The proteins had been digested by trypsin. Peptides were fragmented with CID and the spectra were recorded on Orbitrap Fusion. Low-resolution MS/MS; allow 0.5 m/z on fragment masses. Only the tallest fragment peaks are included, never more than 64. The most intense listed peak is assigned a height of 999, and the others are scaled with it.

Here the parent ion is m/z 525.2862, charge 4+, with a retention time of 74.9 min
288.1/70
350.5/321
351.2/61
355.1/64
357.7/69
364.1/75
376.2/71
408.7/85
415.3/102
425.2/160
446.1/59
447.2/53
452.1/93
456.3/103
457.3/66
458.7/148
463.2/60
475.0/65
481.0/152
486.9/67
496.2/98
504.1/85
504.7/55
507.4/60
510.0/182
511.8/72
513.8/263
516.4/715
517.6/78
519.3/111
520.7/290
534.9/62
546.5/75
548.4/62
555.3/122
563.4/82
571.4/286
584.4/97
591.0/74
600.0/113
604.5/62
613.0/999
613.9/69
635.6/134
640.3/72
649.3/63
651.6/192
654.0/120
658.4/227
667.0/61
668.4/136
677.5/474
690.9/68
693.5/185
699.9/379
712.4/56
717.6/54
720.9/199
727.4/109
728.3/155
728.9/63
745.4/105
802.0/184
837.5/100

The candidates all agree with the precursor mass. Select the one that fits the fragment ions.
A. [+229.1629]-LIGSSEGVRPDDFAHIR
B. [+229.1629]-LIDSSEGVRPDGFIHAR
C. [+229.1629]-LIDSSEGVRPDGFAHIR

C, which is [+229.1629]-LIDSSEGVRPDGFAHIR. Compare the matched b and y ions: 14 for A, 19 for B and 23 for C.

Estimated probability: 99%
Fragment matches:
y2 288.1
y6++ 350.5
y3 425.2
y12+++ 452.1
b2 456.3
y4 496.2
y14+++ 510.0
y9++ 534.9
b3 571.4
y10++ 584.4
y11++ 613.0
b4-H2O 640.3
b4 658.4
y12++ 677.5
b11++ 699.9
y13++ 720.9
b5-H2O 727.4
b5 745.4
b13++ 802.0
b14++ 837.5